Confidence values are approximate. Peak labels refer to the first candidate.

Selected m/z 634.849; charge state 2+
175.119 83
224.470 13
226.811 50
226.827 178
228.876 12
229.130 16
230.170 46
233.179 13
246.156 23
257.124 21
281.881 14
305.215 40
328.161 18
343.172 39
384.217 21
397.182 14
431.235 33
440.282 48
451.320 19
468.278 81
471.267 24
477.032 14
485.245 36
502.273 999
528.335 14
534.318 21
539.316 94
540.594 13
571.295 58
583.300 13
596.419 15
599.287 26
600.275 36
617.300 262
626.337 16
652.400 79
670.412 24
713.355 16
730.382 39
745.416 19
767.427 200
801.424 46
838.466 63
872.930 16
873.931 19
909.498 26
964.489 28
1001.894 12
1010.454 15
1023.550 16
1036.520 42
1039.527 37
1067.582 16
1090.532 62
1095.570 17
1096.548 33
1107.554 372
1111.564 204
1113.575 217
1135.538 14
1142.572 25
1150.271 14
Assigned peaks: y1 at 175.119; y2 at 246.156; y4 at 431.235; y5 at 502.273; y6 at 617.300; y7 at 730.382; y8 at 801.424; b1 at 468.278; b2 at 539.316; b3 at 652.400; b4 at 767.427; b5 at 838.466; b6 at 909.498; b7 at 1023.550; y2-17 at 229.130; y3-17 at 343.172; y5-17 at 485.245; y6-17 at 600.275; y7-17 at 713.355; a1 at 440.282; prec-17^2 at 626.337; AAN internal at 257.124; AANA internal at 328.161; tag ion at 305.215
Call: (+304.21)-YALN(+0.98)AANAR (99%)
Elemental formula: C49[13C]7H90N14[15N]2O17
Monoisotopic mass: 1267.6845 Da
Explained intensity: 57%
Backbone bonds with an ion: 8 of 8
Measured neutral mass: 1267.683 Da

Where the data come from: The proteins were cleaved with trypsin. For these measurements the instrument was Orbitrap Fusion Lumos.